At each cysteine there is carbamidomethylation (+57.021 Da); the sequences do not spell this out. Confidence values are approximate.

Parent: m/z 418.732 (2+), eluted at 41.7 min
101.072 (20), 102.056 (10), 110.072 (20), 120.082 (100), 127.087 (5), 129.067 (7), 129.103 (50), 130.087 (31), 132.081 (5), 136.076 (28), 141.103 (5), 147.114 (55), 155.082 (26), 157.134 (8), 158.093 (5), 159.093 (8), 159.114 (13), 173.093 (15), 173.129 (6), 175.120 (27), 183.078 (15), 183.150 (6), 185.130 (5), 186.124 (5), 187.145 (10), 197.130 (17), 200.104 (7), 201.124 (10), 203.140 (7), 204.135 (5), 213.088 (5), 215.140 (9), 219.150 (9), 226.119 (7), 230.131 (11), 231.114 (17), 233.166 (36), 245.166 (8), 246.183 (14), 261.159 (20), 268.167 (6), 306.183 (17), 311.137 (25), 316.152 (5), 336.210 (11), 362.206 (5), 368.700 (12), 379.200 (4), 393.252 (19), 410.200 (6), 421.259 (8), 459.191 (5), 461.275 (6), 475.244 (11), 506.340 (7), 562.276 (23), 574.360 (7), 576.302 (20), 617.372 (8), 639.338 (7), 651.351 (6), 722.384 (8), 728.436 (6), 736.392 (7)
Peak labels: 147.114 (y1), 204.135 (y2), 362.206 (y4), 461.275 (y5), 576.302 (y6), 261.159 (b2), 129.103 (y1-H2O), 130.087 (y1-NH3), 186.124 (y2-H2O), 173.093 (y4-NH3++), 233.166 (a2), 120.082 (imm(F))
Putative peptide: FIDVGTGK
Match confidence: 80%
Could also be: FISDLNK (15%)
The evidence is split between these peptides.
Neutral mass: 835.449 Da

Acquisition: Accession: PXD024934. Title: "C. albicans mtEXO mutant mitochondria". The sample under study is from Candida albicans. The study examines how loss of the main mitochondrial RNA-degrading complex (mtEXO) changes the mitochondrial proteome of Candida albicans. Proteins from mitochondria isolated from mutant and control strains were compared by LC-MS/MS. Experimental condition: material: isolated mitochondria; extract: FASP trypsin digest. Cleavage enzyme: trypsin. Run on LTQ Orbitrap Elite, fragmented with HCD.